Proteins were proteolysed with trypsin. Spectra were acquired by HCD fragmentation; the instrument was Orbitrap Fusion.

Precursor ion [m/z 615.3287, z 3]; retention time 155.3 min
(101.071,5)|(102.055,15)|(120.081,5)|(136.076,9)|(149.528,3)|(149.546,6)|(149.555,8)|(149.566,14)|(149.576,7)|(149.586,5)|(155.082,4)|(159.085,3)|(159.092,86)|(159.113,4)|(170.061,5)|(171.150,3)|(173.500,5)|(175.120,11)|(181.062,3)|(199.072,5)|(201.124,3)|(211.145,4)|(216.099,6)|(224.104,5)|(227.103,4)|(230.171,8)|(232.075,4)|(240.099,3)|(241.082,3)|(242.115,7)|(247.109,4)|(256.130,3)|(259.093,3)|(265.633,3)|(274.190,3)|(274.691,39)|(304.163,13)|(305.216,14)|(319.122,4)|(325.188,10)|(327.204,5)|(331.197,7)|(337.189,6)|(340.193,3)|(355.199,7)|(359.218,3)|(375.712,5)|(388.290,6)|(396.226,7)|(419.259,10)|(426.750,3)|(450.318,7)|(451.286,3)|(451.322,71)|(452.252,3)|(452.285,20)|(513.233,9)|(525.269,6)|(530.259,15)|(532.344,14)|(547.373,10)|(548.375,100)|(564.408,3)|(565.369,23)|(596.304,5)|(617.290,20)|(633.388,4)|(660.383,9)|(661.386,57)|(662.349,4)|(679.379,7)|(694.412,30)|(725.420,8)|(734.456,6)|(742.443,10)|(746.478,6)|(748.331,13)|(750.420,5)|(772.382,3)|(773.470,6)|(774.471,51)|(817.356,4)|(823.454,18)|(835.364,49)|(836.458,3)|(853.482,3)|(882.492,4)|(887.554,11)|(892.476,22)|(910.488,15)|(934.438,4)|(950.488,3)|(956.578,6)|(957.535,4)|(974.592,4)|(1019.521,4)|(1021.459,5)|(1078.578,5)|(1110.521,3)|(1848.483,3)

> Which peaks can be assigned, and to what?
451.322 [y1 +K(+304.21)], 548.375 [y2 +P], 274.691 [y2(2+)], 734.456 [y3 +W], 155.082 [b2 +PG], 242.115 [b3 +S], 355.199 [b4 +L], 452.252 [b5 +P], 679.379 [b7 +LN], 750.420 [b8 +A], 1110.521 [b11 +EAC(+57.02)], 359.218 [y3-NH3(2+)], 224.104 [b3-H2O], 337.189 [b4-H2O], 662.349 [b7-NH3], 327.204 [a4], 325.188 [internal-PLN], 396.226 [internal-PLNA], 525.269 [internal-PLNAE], 596.304 [internal-PLNAEA], 102.055 [immonium E], 159.092 [immonium W], 305.216 [cleaved tag]

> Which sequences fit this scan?
PGSLPLNAEAC(+57.02)WPK(+304.21) (confidence 0.99)

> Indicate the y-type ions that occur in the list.
y1, y2 and y3.